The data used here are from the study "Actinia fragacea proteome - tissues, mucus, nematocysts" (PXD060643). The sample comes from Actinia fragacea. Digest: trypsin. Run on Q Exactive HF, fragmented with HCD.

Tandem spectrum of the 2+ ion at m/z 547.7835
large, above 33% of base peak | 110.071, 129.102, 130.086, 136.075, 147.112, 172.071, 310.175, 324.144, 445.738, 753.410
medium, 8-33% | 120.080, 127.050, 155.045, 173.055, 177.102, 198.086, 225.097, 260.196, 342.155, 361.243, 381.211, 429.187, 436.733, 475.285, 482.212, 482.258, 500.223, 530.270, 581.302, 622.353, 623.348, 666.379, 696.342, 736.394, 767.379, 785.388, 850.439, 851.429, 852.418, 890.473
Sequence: GFHSAITAYK
Estimated confidence: more likely than not
Ion assignments: immonium H 110.071, immonium F 120.080, y1-H2O 129.102, y1-NH3 130.086, immonium Y 136.075, y1 147.112, a2 177.102, int HS 225.097, y2 310.175, b3-H2O 324.144, b3 342.155, y3 381.211, b4 429.187, y8-H2O(2+) 436.733, y8(2+) 445.738, b5-H2O 482.212, y4 482.258, b5 500.223, y6 666.379, b7-H2O 696.342, y7 753.410, b8-H2O 767.379, b8 785.388, y8 890.473